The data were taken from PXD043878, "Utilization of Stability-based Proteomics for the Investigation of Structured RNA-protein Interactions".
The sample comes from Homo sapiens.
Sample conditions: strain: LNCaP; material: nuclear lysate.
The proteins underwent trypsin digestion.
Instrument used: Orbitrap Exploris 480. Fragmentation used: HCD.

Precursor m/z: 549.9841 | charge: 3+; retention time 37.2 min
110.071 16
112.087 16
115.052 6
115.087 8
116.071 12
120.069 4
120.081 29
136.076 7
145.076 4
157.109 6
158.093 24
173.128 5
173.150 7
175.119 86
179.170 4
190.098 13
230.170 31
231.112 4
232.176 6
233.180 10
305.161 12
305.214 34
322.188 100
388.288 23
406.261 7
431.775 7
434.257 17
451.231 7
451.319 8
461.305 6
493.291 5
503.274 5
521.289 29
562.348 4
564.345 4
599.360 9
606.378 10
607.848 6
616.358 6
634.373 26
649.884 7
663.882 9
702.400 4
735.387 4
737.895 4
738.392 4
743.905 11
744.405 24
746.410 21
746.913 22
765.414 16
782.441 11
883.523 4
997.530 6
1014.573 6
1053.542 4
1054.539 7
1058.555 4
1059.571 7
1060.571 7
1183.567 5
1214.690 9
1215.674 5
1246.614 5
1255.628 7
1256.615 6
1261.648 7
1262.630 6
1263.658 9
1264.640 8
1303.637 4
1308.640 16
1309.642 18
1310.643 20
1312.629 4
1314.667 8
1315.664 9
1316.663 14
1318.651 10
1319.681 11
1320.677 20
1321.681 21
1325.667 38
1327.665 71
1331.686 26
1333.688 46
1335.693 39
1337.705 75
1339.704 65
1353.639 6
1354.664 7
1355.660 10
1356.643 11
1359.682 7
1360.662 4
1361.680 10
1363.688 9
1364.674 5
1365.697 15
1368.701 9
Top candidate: [TMTpro]-ESIMK[TMTpro]EFR - 99%
Modified residues: a TMTpro tag on the N-terminus and a TMTpro tag on K5
Elemental formula: C61[13C]14H124N14[15N]4O20S
Monoisotopic mass: 1646.9311 Da
Matched intensity: 32%
Backbone bonds with an ion: 7 of 7
From protein: Eukaryotic initiation factor 4A-III (EIF4A3, P38919)
Location: 317-324
Measured neutral mass: 1646.930 Da
Peak identities: y1 (175.119), y2 (322.188), y3 (451.231), y5 (1014.573), y7 (1214.690), y7^2 (607.848), b1 (434.257), b2 (521.289), b3 (634.373), b4 (765.414), b5^2 (599.360), b6^2 (663.882), y1-18 (157.109), y1-17 (158.093), y2-17 (305.161), b2-18 (503.274), b3-18 (616.358), a1 (406.261), a2 (493.291), a3 (606.378), imm(R-17) (112.087), imm(F) (120.081), intact tag (305.214)